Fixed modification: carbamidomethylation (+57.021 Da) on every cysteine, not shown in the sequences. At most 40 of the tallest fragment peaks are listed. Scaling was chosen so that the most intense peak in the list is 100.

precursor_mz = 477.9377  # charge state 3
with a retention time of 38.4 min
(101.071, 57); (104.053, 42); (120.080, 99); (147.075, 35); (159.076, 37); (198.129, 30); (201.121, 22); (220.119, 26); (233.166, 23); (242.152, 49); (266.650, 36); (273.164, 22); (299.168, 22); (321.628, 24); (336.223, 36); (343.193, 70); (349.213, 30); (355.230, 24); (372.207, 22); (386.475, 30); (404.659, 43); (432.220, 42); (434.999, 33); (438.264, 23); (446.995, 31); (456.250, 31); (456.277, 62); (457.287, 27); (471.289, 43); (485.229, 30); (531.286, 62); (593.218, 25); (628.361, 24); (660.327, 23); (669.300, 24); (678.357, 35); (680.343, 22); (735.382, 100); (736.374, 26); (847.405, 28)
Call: TGALLLQGFIQDR
Reliability: 99%
Lower-ranked matches: -
Molecular formula: C64H106N18O19 | Calculated mass: 1430.7882 Da | Cleavages seen: 7 of 12 | Source protein: Apoptosis regulator BAX (BAX, Q07812) | Location: 22-34 | Residues whose order the peaks leave open: T1-G2, A3-L4, I10-R13
Fragment ions: 101.071 Q immonium; 120.080 F immonium; 159.076 b2; 299.168 LQG internal; 343.193 b4; 355.230 LLQ internal; 432.220 y7++; 438.264 b5-H2O; 456.277 b5; 531.286 y4; 628.361 y11-H2O++; 678.357 y5; 735.382 y6

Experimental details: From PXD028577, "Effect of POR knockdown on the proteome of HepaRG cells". Sample from Homo sapiens. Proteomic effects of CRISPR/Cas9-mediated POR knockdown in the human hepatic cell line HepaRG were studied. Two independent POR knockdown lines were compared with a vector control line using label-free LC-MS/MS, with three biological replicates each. Sample details: strain: HepaRG; material: differentiated HepaRG cells. Cleaved with trypsin. Data acquired on 6550 iFunnel Q-TOF LC/MS.